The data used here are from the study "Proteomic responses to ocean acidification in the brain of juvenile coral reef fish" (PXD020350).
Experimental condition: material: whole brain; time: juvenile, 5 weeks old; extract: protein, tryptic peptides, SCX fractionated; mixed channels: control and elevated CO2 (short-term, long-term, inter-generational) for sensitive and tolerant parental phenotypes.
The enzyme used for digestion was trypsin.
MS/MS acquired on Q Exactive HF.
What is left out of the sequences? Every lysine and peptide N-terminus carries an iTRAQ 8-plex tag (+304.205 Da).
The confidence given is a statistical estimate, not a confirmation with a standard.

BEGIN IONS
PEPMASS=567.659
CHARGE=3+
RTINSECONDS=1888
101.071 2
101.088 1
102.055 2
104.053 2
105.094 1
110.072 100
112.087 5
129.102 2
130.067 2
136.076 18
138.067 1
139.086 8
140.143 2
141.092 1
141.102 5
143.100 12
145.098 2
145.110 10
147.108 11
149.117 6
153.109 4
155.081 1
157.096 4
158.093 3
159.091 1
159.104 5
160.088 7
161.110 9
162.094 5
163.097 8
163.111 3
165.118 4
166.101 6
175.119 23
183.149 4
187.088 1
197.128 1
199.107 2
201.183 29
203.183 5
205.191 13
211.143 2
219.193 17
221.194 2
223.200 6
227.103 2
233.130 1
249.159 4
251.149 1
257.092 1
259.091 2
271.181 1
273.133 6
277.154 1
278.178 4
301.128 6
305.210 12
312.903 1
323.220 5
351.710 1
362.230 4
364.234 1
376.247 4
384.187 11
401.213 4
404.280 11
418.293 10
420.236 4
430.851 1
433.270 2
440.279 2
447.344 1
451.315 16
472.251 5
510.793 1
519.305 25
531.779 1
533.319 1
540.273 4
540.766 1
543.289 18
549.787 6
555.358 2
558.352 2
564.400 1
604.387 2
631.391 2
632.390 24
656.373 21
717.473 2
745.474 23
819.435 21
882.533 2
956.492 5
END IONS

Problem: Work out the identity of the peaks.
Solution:
175.119,y1
401.213,y3
472.251,y4
543.289,y5
656.373,y6
819.435,y7
956.492,y8
404.280,b1
519.305,b2
632.390,b3
745.474,b4
882.533,b5
158.093,y1-NH3
384.187,y3-NH3
199.107,internal PE-CO
227.103,internal PE
249.159,internal YI-CO
251.149,internal LH
273.133,internal HY-CO
277.154,internal YI
301.128,internal HY
364.234,internal LLH
102.055,imm. E
110.072,imm. H
112.087,imm. R-NH3
136.076,imm. Y
305.210,tag ion

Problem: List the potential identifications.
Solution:
1. VDLLHYIAAPER	99%

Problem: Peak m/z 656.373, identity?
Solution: That's y6 at m/z 656.373, in other words the last 6 residues (IAAPER), charge 1+.

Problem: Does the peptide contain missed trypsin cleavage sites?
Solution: It has none.